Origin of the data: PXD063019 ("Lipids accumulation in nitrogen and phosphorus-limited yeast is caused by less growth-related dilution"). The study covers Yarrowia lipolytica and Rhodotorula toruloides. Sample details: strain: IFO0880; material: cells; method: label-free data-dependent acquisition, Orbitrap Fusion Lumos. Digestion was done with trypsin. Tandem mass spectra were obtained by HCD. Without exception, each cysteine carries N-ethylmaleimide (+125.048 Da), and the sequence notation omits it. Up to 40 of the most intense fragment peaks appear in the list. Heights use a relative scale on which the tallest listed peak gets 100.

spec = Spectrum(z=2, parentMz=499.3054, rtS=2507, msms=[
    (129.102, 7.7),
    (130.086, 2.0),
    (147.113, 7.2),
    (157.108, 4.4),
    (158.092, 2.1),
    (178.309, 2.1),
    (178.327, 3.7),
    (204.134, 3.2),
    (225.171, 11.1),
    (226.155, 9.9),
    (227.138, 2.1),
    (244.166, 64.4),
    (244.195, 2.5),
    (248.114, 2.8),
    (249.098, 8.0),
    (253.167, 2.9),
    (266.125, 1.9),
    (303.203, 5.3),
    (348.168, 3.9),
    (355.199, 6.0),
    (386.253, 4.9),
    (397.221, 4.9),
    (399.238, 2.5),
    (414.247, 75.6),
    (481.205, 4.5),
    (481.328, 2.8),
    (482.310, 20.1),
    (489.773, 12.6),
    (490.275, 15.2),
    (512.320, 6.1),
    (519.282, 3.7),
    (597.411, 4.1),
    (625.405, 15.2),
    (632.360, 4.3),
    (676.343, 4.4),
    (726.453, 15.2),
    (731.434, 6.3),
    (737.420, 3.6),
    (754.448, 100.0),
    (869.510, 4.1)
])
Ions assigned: 147.113 is y1 +K, 244.166 is y2 +P, 399.238 is b3 +RIE, 512.320 is b4 +L, 625.405 is b5 +L, 754.448 is b6 +E, 129.102 is y1-18, 130.086 is y1-17, 226.155 is y2-18, 227.138 is y2-17, 355.199 is y3-18, 253.167 is b2-17, 737.420 is b6-17, 597.411 is a5, 726.453 is a6
Call: RIELLEPK
Probability correct: 0.99
Runners-up: none in contention
Modifications: none
Formula: C45H80N12O13
Calculated monoisotopic mass: 996.5968 Da
Share of listed intensity explained: 54%
Backbone bonds with an ion: 5 of 7
Species: Rhodotorula toruloides
Measured neutral mass: 996.596 Da